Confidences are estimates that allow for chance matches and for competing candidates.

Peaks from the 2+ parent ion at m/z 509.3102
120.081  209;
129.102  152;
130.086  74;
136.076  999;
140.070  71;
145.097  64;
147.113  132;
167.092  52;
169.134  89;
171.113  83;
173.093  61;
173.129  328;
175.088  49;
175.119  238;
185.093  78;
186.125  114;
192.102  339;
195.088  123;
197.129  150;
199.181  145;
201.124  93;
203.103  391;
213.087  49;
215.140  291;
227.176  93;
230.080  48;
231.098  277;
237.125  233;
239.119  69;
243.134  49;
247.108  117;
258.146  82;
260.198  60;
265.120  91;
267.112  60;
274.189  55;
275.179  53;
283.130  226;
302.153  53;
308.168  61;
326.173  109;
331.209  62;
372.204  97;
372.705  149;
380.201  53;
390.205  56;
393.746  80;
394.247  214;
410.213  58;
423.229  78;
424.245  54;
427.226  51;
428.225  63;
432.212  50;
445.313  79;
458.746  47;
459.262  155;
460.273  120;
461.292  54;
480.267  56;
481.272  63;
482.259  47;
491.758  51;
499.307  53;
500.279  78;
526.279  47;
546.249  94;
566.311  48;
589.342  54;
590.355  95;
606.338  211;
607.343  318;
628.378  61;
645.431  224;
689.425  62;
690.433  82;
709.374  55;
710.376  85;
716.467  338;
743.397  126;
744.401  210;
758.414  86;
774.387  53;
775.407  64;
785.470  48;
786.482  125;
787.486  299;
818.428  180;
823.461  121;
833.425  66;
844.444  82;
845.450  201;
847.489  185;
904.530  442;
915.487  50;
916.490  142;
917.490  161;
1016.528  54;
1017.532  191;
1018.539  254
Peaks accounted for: 129.102 -> y1-H2O, 130.086 -> y1-NH3, 147.113 -> y1, 171.113 -> b2, 260.198 -> y2, 302.153 -> b3, 445.313 -> y3, 645.431 -> y5, 716.467 -> y6, 758.414 -> b7, 904.530 -> y8
Candidate sequences:
  IGMASLK[+57.0215]IK | 0.40
  other | 0.60
Observed mass: 1016.606 Da

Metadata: Species: Mus musculus. Sample conditions: material: liver; extract: carbamyl-lysine peptide immunoenrichment. Cleaved with trypsin. Acquisition: HCD on Orbitrap Fusion Lumos.